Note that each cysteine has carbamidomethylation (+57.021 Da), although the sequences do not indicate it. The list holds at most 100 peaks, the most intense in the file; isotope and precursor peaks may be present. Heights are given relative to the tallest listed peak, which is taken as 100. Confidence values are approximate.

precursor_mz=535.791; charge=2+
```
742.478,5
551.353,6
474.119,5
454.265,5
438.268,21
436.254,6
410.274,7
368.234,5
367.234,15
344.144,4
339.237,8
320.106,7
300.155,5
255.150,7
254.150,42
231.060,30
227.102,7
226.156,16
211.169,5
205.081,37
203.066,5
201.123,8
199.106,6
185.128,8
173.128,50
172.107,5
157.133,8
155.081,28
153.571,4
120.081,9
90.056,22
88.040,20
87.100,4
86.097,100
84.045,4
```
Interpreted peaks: 86.097 -> immonium L/I, 87.100 -> immonium L/I isotope, 88.040 -> immonium D, 90.056 -> y(1), 155.081 -> PG internal, 157.133 -> LA-CO internal, 173.128 -> a(2), 185.128 -> LA internal, 201.123 -> b(2), 203.066 -> DD-CO internal, 205.081 -> y(2), 231.060 -> DD internal, 254.150 -> PGV internal, 255.150 -> PGV internal isotope, 300.155 -> ALD internal, 320.106 -> y(3), 344.144 -> LDD internal, 367.234 -> LPGV internal, 368.234 -> LPGV internal isotope, 436.254 -> b(5)-H2O, 438.268 -> PGVLA internal, 454.265 -> b(5), 551.353 -> PGVLAL internal
Peptide matches:
- SLPGVLALDDA	almost certain
PTMs: none; Elemental formula: C47H79N11O17; Intensity explained: 85%; Backbone bonds with an ion: 5 of 10

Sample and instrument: The biological material was derived from Musa AAB Group. Recorded for this sample: material: fruit pulp; extract: phenol extraction, ammonium acetate precipitation, tryptic digest. The proteins underwent trypsin digestion. Instrument = Q Exactive.